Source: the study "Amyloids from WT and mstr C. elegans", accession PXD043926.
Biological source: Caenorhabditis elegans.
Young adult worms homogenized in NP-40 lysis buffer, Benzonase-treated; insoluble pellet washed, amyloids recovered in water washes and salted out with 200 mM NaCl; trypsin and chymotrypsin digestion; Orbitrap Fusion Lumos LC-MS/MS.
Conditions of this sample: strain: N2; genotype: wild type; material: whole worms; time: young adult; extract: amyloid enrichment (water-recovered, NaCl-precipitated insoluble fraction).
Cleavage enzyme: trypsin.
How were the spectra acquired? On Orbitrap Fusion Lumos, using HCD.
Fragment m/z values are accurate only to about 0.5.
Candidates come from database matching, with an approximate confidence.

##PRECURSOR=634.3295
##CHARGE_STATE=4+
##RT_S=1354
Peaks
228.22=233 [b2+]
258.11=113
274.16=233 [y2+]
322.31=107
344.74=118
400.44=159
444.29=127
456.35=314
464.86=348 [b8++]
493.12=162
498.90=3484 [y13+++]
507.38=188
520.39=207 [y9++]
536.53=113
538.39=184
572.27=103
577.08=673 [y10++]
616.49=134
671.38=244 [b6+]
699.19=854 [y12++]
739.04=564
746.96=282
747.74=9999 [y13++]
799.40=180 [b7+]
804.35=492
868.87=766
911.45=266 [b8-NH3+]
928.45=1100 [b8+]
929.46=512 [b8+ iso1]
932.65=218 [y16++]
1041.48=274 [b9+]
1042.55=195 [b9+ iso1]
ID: VKSENLQEIPEDIANRTHGEVR
Confidence: good
Modified residues: none | Error: +0.2 ppm | Bonds covered: 9 of 21 | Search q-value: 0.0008